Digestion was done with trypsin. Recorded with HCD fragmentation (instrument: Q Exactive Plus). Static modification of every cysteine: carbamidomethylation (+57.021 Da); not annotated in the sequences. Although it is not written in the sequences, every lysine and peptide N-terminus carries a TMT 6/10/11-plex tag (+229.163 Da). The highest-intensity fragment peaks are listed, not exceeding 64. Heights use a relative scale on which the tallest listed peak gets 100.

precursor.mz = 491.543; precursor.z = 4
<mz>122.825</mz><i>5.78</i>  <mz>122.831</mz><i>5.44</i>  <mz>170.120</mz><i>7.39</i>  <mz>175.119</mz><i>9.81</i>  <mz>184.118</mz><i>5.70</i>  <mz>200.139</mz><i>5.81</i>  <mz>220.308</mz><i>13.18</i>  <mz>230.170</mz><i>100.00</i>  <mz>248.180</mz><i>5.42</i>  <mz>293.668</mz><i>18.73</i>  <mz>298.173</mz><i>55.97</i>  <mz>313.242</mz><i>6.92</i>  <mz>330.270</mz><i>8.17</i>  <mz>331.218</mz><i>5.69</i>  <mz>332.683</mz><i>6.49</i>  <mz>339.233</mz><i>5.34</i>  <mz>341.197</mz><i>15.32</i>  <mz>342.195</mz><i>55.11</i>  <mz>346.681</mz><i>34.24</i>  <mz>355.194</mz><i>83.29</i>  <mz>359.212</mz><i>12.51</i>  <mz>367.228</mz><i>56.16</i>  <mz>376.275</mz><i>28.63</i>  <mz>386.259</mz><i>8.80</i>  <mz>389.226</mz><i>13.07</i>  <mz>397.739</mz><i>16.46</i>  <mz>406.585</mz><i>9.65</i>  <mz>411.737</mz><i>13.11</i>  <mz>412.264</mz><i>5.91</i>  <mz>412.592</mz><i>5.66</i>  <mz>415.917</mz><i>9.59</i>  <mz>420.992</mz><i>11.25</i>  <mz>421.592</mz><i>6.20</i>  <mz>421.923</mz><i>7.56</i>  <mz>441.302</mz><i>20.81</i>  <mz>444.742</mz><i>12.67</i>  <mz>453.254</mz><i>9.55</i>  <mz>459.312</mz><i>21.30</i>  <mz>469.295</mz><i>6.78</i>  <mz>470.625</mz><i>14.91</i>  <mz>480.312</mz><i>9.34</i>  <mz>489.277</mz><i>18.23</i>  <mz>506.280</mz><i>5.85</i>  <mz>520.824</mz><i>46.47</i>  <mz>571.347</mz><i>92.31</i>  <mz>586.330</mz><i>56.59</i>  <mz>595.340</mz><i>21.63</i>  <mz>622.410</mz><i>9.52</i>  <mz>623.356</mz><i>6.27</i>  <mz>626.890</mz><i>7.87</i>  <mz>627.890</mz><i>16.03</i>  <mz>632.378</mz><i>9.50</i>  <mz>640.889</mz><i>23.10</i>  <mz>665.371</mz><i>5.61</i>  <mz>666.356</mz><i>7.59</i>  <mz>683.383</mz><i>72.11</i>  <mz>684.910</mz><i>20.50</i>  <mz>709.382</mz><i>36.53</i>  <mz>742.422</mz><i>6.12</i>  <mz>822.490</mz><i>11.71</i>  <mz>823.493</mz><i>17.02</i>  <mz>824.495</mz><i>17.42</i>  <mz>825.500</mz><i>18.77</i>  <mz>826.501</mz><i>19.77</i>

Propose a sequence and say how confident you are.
{"HLDNLTKPPGSLGR": "99%"}

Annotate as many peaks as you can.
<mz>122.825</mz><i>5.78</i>[none]  <mz>122.831</mz><i>5.44</i>[none]  <mz>170.120</mz><i>7.39</i>[none]  <mz>175.119</mz><i>9.81</i>[y1]  <mz>184.118</mz><i>5.70</i>[b1^2+]  <mz>200.139</mz><i>5.81</i>[none]  <mz>220.308</mz><i>13.18</i>[none]  <mz>230.170</mz><i>100.00</i>[whole tag]  <mz>248.180</mz><i>5.42</i>[none]  <mz>293.668</mz><i>18.73</i>[y6^2+]  <mz>298.173</mz><i>55.97</i>[b3^2+]  <mz>313.242</mz><i>6.92</i>[none]  <mz>330.270</mz><i>8.17</i>[none]  <mz>331.218</mz><i>5.69</i>[none]  <mz>332.683</mz><i>6.49</i>[none]  <mz>339.233</mz><i>5.34</i>[a1]  <mz>341.197</mz><i>15.32</i>[none]  <mz>342.195</mz><i>55.11</i>[y7^2+]  <mz>346.681</mz><i>34.24</i>[b4-NH3^2+]  <mz>355.194</mz><i>83.29</i>[b4^2+]  <mz>359.212</mz><i>12.51</i>[none]  <mz>367.228</mz><i>56.16</i>[b1]  <mz>376.275</mz><i>28.63</i>[none]  <mz>386.259</mz><i>8.80</i>[none]  <mz>389.226</mz><i>13.07</i>[none]  <mz>397.739</mz><i>16.46</i>[none]  <mz>406.585</mz><i>9.65</i>[none]  <mz>411.737</mz><i>13.11</i>[b5^2+]  <mz>412.264</mz><i>5.91</i>[none]  <mz>412.592</mz><i>5.66</i>[none]  <mz>415.917</mz><i>9.59</i>[none]  <mz>420.992</mz><i>11.25</i>[none]  <mz>421.592</mz><i>6.20</i>[none]  <mz>421.923</mz><i>7.56</i>[none]  <mz>441.302</mz><i>20.81</i>[internal TK-H2O]  <mz>444.742</mz><i>12.67</i>[none]  <mz>453.254</mz><i>9.55</i>[b6-H2O^2+]  <mz>459.312</mz><i>21.30</i>[internal TK]  <mz>469.295</mz><i>6.78</i>[none]  <mz>470.625</mz><i>14.91</i>[none]  <mz>480.312</mz><i>9.34</i>[b2]  <mz>489.277</mz><i>18.23</i>[y5]  <mz>506.280</mz><i>5.85</i>[none]  <mz>520.824</mz><i>46.47</i>[y8^2+]  <mz>571.347</mz><i>92.31</i>[y9^2+]  <mz>586.330</mz><i>56.59</i>[y6]  <mz>595.340</mz><i>21.63</i>[b3]  <mz>622.410</mz><i>9.52</i>[none]  <mz>623.356</mz><i>6.27</i>[none]  <mz>626.890</mz><i>7.87</i>[none]  <mz>627.890</mz><i>16.03</i>[y10^2+]  <mz>632.378</mz><i>9.50</i>[b7-NH3^2+]  <mz>640.889</mz><i>23.10</i>[b7^2+]  <mz>665.371</mz><i>5.61</i>[y7-H2O]  <mz>666.356</mz><i>7.59</i>[y7-NH3]  <mz>683.383</mz><i>72.11</i>[y7]  <mz>684.910</mz><i>20.50</i>[y11^2+]  <mz>709.382</mz><i>36.53</i>[b4]  <mz>742.422</mz><i>6.12</i>[y12^2+]  <mz>822.490</mz><i>11.71</i>[none]  <mz>823.493</mz><i>17.02</i>[none]  <mz>824.495</mz><i>17.42</i>[none]  <mz>825.500</mz><i>18.77</i>[none]  <mz>826.501</mz><i>19.77</i>[none]

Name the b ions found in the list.
b1, b2, b3, b4, b5 and b7.